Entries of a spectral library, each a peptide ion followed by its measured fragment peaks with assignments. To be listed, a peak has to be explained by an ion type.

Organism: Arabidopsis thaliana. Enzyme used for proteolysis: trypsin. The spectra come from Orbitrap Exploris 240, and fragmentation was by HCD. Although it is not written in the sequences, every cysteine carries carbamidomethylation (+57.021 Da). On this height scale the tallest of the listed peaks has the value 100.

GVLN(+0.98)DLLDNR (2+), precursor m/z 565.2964
ion 129.103: 100.0 (a2)
ion 860.414: 48.1 (y7)
ion 289.163: 34.7 (y2)
ion 973.500: 32.3 (y8)
ion 745.388: 29.6 (y6)
ion 175.119: 27.4 (y1)
ion 517.274: 22.0 (y4)
ion 630.358: 20.3 (y5)
ion 157.098: 20.2 (b2)
ion 344.145: 13.6 (int LN(+0.98)D)
ion 404.190: 10.0 (y3)
Certainty: 99%